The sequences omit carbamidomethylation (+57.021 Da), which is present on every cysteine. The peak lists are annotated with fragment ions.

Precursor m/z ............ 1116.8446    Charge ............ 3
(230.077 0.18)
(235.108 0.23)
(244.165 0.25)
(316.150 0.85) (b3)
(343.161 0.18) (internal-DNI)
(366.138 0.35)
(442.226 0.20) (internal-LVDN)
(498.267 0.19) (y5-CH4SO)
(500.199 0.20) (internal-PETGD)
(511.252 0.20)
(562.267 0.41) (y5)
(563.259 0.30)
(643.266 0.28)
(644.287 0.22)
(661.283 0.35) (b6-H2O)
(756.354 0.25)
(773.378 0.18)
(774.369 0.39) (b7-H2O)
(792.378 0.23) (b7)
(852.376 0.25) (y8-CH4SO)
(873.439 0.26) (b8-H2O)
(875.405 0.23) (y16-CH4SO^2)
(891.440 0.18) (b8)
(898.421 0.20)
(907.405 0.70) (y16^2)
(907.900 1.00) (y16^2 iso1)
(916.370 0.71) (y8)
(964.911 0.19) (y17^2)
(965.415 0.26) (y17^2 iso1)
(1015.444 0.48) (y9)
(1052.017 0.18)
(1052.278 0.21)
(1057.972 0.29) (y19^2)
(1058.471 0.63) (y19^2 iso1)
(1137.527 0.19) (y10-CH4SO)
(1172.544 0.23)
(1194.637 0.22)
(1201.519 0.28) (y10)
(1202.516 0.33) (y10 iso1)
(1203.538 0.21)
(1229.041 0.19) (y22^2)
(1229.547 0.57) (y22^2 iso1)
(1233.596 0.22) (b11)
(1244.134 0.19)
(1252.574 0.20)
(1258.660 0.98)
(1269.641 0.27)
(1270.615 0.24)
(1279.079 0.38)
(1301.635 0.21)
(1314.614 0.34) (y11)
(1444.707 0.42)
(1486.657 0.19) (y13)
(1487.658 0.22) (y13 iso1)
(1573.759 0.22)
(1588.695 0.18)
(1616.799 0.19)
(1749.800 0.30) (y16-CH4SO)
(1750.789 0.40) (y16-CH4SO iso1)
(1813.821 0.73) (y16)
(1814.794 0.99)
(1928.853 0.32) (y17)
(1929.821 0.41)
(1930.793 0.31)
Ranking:
1. SLDFN(deam)TLVDNISVDPETGDLWVGCHPNGM(ox)K with an M+1 precursor (60%)
2. SLDFN(deam)TLVDN(deam)ISVDPETGDLWVGCHPNGM(ox)K (25%)
The extra dalton could be deamidation or an isotope peak.
From protein: Serum paraoxonase/arylesterase 1 (PON1, P27169)
Location: 261-290
Species: Homo sapiens

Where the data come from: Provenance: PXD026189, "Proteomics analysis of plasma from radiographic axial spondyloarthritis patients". The sample under study is from Homo sapiens. The sample: material: depleted plasma; treatment: adalimumab; clinical group: axial spondyloarthritis, non-responder. Enzyme: trypsin. Tandem mass spectra were obtained on Q Exactive HF.